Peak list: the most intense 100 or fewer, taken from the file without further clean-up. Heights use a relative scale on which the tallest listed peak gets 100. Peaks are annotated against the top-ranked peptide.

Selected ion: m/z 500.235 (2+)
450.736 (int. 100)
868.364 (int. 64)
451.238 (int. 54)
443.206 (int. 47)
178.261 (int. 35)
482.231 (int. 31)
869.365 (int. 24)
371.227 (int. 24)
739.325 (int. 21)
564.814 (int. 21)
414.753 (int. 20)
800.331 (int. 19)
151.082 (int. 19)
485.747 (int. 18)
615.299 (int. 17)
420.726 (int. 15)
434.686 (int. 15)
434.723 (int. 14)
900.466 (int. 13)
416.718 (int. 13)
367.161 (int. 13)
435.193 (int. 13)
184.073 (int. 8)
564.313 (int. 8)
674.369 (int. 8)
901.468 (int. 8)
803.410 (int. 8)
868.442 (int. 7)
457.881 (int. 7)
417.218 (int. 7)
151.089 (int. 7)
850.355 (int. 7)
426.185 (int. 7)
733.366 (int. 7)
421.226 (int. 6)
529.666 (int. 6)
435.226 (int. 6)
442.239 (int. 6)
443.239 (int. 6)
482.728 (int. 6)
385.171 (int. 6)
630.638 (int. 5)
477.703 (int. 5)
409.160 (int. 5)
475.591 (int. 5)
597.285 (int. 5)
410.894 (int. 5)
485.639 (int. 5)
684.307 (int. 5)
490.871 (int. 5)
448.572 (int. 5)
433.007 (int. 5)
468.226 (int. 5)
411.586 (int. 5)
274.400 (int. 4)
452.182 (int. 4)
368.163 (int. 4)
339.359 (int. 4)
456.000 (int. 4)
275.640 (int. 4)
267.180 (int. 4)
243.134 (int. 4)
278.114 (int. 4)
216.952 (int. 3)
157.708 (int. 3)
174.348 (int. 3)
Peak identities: 868.36 = b(8), 482.23 = b(5), 869.37 = b(8) isotope, 739.33 = b(7), 615.30 = y(5), 367.16 = b(4)-H2O, 850.36 = b(8)-H2O, 385.17 = b(4), 597.29 = y(5)-H2O, 368.16 = b(4)-H2O isotope, 243.13 = y(2)-H2O
Proposed peptides:
1) EPASPEQEL [near certain]
Elemental formula: C42H66N10O18; Calculated mass: 998.4557 Da; Share of listed intensity explained: 23%; Bonds covered: 4 of 8; Source protein: Proliferation marker protein Ki-67 (MKI67, P46013); Residues: 305-313; Species: Homo sapiens; Measured neutral mass: 998.455 Da; Order taken from the database: E1-S4, E6-Q7

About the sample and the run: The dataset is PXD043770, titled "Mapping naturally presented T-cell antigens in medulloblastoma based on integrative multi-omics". In terms of species, the sample is from Homo sapiens. Experimental condition: material: brain tumor tissue; clinical group: medulloblastoma; extract: HLA class I immunoprecipitation (W6/32). No protease was used to prepare these peptides. For these measurements the instrument was Orbitrap Fusion Lumos and fragmentation was done by CID.